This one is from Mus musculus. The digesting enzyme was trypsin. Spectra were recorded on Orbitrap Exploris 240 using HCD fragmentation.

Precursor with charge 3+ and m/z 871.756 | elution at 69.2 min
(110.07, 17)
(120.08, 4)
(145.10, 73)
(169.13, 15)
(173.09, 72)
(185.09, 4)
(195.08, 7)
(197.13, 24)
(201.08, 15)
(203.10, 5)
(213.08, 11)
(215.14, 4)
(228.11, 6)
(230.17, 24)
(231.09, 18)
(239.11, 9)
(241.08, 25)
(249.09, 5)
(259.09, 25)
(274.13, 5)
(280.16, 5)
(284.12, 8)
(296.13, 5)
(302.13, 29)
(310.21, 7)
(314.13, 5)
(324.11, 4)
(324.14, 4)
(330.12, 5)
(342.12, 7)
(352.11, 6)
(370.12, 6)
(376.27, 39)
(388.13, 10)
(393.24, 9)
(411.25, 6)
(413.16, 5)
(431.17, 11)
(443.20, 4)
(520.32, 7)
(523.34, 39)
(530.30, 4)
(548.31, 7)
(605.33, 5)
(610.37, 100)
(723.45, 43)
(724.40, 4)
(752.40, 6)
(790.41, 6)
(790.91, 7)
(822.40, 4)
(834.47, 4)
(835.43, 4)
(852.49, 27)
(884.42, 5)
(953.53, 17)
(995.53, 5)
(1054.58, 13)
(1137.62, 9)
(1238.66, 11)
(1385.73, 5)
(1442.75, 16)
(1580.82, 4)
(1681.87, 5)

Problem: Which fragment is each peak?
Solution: 376.27 y1 +K[TMT6plex], 523.34 y2 +F, 610.37 y3 +S, 723.45 y4 +I, 852.49 y5 +E, 953.53 y6 +T, 1054.58 y7 +T, 822.40 y12^2, 173.09 b2 +TA, 302.13 b3 +E, 431.17 b4 +E, 834.47 y5-H2O, 1137.62 y8-CH4SO, 1238.66 y9-CH4SO, 1385.73 y10-CH4SO, 1442.75 y11-CH4SO, 790.41 y12-CH4SO^2, 284.12 b3-H2O, 413.16 b4-H2O, 145.10 a2, 274.13 a3, 169.13 internal PV-CO, 185.09 internal TT-H2O, 195.08 internal HG, 197.13 internal PV, 201.08 internal AE, 203.10 internal TT, 213.08 internal TE-H2O, 215.14 internal IT, 231.09 internal TE, 239.11 internal TH, 241.08 internal EE-H2O, 249.09 internal TM[Oxidation], 259.09 internal EE, 296.13 internal THG, 310.21 internal PVI, 330.12 internal AEE, 370.12 internal EEE-H2O, 388.13 internal EEE, 411.25 internal PVIT, 443.20 internal THGF, 548.31 internal PVITH, 605.33 internal PVITHG, 110.07 imm. H, 120.08 imm. F, 230.17 intact tag, 790.91 y12-CH4SO^2 M+1

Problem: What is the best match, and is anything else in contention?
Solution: TAEEEPVITHGFTM[Oxidation]TTEISFK[TMT6plex], 98%

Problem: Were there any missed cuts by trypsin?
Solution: Count: 0.

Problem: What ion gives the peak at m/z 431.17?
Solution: The peak at m/z 431.17 is the ion b4, which here means the first 4 residues (TAEE), charge 1+.